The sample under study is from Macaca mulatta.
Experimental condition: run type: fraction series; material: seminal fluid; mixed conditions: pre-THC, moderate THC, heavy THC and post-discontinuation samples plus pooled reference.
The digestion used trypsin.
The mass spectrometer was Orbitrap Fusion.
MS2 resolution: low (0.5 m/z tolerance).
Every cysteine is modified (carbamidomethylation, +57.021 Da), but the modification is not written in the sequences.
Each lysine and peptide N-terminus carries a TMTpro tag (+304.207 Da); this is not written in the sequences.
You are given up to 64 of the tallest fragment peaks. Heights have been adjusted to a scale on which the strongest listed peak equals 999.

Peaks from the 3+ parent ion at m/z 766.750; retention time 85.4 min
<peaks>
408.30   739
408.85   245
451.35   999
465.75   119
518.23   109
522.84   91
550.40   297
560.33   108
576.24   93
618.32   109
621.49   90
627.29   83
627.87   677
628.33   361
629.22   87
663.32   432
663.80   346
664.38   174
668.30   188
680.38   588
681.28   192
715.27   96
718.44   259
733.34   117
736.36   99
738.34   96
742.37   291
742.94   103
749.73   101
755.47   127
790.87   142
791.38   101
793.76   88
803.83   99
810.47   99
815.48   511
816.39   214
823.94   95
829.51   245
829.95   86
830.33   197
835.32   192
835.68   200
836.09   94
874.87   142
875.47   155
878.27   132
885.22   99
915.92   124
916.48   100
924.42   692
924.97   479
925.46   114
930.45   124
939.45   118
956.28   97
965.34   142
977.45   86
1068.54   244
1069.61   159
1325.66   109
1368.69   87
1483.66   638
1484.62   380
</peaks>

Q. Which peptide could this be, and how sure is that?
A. AAISYEEWNDPPAVK
Assignment confidence: 99%

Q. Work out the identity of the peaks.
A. 408.30 -> y5(2+), 451.35 -> y1, 465.75 -> y6(2+), 522.84 -> y7(2+), 550.40 -> y2, 560.33 -> b3, 621.49 -> y3, 627.87 -> b8(2+), 680.38 -> y9(2+), 718.44 -> y4, 733.34 -> b10-H2O(2+), 742.37 -> b10(2+), 790.87 -> b11(2+), 810.47 -> b5, 815.48 -> y5, 816.39 -> y5+i, 874.87 -> b13(2+), 924.42 -> b14(2+), 930.45 -> y6, 939.45 -> b6, 1068.54 -> b7, 1069.61 -> b7+i, 1368.69 -> b9, 1483.66 -> b10, 1484.62 -> b10+i